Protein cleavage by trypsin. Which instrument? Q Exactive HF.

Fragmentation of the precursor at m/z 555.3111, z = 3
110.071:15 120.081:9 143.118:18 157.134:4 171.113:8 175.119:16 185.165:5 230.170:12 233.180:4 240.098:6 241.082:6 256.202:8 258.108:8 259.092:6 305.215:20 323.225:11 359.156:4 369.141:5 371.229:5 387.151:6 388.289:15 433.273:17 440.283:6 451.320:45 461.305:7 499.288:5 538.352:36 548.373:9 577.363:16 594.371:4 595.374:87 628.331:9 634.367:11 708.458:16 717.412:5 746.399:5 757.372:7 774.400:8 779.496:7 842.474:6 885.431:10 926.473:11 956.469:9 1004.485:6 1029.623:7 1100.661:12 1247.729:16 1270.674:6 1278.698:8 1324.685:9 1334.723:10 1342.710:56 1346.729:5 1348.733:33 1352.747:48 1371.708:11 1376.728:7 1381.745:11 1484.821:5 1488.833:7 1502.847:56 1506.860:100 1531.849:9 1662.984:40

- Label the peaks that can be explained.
  451.320 [y1] | 538.352 [y2] | 595.374 [y3] | 708.458 [y4] | 779.496 [y5] | 171.113 [b2] | 371.229 [b4] | 499.288 [b6] | 628.331 [b7] | 757.372 [b8] | 885.431 [b9] | 956.469 [b10] | 577.363 [y3-H2O] | 1376.728 [y11-H2O] | 143.118 [a2] | 240.098 [internal GAE-H2O] | 258.108 [internal GAE] | 359.156 [internal TGAE] | 369.141 [internal EEQ-H2O] | 387.151 [internal EEQ] | 305.215 [tag ion]

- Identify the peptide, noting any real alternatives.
  LGVTGAEEQALGSK[TMTpro] [0.99]

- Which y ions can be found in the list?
  y1, y2, y3, y4 and y5.

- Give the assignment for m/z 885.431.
  Assignment for m/z 885.431: b9, i.e. the first 9 residues (LGVTGAEEQ), charge 1+.